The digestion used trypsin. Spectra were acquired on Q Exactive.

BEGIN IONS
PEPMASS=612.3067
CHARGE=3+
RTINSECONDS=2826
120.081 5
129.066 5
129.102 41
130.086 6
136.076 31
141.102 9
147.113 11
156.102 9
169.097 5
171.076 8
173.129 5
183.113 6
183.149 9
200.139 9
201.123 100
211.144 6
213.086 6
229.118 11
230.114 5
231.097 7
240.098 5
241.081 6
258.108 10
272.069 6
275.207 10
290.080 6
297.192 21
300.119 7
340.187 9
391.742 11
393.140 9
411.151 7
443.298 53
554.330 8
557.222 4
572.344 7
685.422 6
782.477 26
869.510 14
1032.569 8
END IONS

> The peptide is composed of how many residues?
A total of 16 residues.

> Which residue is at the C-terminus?
Lysine, symbol K.

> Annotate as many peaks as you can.
y1-H2O	129.102
y1-NH3	130.086
Imm-Y	136.076
internal PA-CO	141.102
y1	147.113
internal PA	169.097
internal PL-CO	183.149
internal AK	200.139
a2	201.123
internal PL	211.144
internal TE-H2O	213.086
b2	229.118
internal QE-CO	230.114
internal TE	231.097
internal QE-H2O	240.098
internal QE	258.108
y2	275.207
internal PAK	297.192
internal PLE	340.187
y7++	391.742
y4	443.298
y5-H2O	554.330
y5	572.344
y6	685.422
y7	782.477
y8	869.510
y9	1032.569

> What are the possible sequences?
- DIQESTEYSPLEPAKK (confidence 0.99)